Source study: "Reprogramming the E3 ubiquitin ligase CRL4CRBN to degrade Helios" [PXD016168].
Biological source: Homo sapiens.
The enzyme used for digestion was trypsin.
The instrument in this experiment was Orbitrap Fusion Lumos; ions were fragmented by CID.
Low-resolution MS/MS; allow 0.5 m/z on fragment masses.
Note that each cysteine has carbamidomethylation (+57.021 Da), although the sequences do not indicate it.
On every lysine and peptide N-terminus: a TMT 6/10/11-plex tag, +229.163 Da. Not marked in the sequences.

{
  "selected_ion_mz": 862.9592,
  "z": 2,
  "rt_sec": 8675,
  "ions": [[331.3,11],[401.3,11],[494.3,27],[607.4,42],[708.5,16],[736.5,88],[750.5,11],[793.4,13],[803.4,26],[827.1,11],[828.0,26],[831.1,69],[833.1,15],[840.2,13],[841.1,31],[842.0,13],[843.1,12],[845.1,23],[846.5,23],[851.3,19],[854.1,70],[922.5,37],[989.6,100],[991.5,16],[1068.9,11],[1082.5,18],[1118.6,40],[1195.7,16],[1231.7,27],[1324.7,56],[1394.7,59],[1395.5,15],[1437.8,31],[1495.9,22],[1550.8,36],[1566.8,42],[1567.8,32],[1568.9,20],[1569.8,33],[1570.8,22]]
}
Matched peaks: 331.3: b1, 401.3: y3, 494.3: b2, 607.4: b3, 708.5: a4, 736.5: b4, 793.4: b5, 803.4: y6, 854.1: precursor-H2O^2, 922.5: b6, 989.6: y8, 1082.5: b7, 1118.6: y9, 1195.7: b8, 1231.7: y10, 1324.7: b9, 1394.7: y11, 1395.5: y11+i, 1437.8: b10, 1550.8: b11
Peptide call: TYLEGECLELLR
Est. probability: 99%
Modified residues: only the fixed ones
Precursor mass error: +1.2 ppm
Share of listed intensity explained: 61%
Protein: HLA class I histocompatibility antigen, alpha chain F (HLA-F, P30511)
Protein's organism: Homo sapiens
Order taken from the database: none